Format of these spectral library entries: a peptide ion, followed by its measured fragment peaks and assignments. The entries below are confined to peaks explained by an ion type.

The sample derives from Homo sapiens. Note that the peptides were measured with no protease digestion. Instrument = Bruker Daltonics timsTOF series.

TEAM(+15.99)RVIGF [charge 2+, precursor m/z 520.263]
352.666:0.138 <b6++>
474.243:0.076 <int AM(+15.99)RV>
541.263:0.220 <b5-CH4SO>
591.353:0.144 <y5>
605.264:0.242 <b5>
640.345:0.160 <b6-CH4SO>
676.344:0.118 <a6>
704.333:0.246 <b6>
738.401:0.146 <y6>
745.427:0.947 <y7-CH4SO>
753.417:0.068 <b7-CH4SO>
789.425:0.061 <a7>
809.432:1.000 <y7>
817.410:0.381 <b7>
874.469:0.178 <b8>
938.476:0.140 <y8>
1039.525:0.112 <precursor>
ID confidence: 99%

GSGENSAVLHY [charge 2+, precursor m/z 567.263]
432.213:0.467 <y3>
531.278:0.176 <y4>
602.321:0.518 <y5>
684.282:0.138 <b8-H2O>
689.355:0.392 <y6>
803.397:1.000 <y7>
815.396:0.175 <b9>
932.437:0.269 <y8>
989.451:0.275 <y9>
ID confidence: 99%

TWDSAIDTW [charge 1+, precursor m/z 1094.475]
302.108:0.111 <int WD>
387.186:0.120 <int DSAI>
401.194:0.075 <int AIDT>
403.158:0.387 <b3>
472.175:0.230 <b4-H2O>
490.190:0.402 <b4>
516.238:0.198 <y4-H2O>
533.238:0.177 <a5>
543.215:1.000 <b5-H2O>
561.226:0.931 <b5>
587.275:0.272 <y5-H2O>
646.315:0.260 <a6>
656.301:0.560 <b6-H2O>
674.312:0.835 <b6>
692.325:0.080 <y6>
771.330:0.213 <b7-H2O>
789.336:0.523 <b7>
872.365:0.286 <b8-H2O>
890.383:0.413 <b8>
1076.459:0.165 <precursor-H2O>
ID confidence: 99%